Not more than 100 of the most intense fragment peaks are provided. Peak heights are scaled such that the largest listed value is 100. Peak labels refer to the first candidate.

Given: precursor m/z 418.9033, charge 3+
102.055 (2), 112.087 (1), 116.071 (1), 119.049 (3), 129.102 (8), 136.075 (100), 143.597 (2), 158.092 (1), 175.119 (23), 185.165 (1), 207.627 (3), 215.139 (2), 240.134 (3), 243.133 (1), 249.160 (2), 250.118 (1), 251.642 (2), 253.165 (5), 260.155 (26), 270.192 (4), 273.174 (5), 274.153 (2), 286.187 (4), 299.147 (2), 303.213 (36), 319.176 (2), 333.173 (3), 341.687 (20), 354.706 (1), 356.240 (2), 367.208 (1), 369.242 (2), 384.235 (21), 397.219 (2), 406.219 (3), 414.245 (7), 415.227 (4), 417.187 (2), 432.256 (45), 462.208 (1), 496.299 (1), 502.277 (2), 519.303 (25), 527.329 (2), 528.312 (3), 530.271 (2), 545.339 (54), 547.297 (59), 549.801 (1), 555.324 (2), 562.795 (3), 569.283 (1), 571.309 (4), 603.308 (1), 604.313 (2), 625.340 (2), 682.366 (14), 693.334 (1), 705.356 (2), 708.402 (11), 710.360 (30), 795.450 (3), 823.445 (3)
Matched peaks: 136.075 Y immonium | 547.297 b4+ | 545.339 y4+ | 432.256 y3+ | 303.213 y2+ | 710.360 b5+ | 519.303 a4+ | 175.119 y1+ | 384.235 b3+ | 682.366 a5+ | 708.402 y5+ | 414.245 y3-H2O+ | 273.174 y4++ | 253.165 b2-NH3+ | 571.309 y8++ | 270.192 b2+ | 415.227 y3-NH3+ | 286.187 y2-NH3+ | 207.627 y3-H2O++ | 528.312 y4-NH3+ | 823.445 b6+ | 795.450 a6+ | 562.795 y8-NH3++ | 356.240 a3+ | 527.329 y4-H2O+ | 102.055 E immonium | 274.153 b4++ | 530.271 b4-NH3+ | 143.597 y2-NH3++ | 215.139 LE-CO internal | 158.092 y1-NH3+ | 112.087 R-NH3 immonium | 367.208 b3-NH3+ | 354.706 y5++ | 693.334 b5-NH3+ | 243.133 LE internal
Best match: IRNYYLEKR
Confidence: very strong, 99%
Mass error: +0.0 ppm
Bonds covered: 8 of 8
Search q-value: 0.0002
Protein: Titin (TTN, Q8WZ42)
Residues: 31783-31791
Precursor neutral mass: 1253.688 Da
Stretches of unproven order: none

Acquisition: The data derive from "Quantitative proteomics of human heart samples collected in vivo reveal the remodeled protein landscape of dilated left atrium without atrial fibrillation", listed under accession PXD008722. This one is from Homo sapiens. Conditions of this sample: material: right atrium biopsy; clinical group: mitral valve regurgitation; fraction: 9. Digestion: trypsin. Data were collected with HCD fragmentation on Q Exactive.